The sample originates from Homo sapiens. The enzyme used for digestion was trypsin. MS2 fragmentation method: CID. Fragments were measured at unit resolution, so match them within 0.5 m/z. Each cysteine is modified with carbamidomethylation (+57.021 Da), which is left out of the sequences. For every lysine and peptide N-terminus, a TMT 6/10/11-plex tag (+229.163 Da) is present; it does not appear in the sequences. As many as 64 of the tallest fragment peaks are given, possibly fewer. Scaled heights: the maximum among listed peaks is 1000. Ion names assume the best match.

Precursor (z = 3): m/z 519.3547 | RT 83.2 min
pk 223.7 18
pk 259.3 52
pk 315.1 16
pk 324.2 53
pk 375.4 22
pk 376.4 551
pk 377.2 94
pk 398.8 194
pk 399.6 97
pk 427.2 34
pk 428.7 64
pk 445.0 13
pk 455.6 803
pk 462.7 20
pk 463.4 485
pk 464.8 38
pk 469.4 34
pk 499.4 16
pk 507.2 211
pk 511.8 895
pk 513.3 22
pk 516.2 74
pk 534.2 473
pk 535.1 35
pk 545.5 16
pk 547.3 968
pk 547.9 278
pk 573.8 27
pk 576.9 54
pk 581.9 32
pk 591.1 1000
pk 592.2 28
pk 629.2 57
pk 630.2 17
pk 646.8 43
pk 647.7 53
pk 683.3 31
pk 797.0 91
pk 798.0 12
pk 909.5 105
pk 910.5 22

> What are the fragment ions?
- y1, 376.4
- y2, 463.4
- y3, 534.2
- y4^2, 324.2
- b6^2, 398.8
- b7, 909.5
- b7^2, 455.6
- b8^2, 511.8
- b9^2, 547.3
- b10^2, 591.1
- y1+i, 377.2
- y3+i, 535.1
- b7+i, 910.5

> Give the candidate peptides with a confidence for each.
IVLGAILLASK, 99%

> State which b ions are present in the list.
b6, b7, b8, b9 and b10.

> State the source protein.
Cyclin-Y (CCNY, Q8ND76), residues 215 to 225 (not unique: other genes encoding it, 2).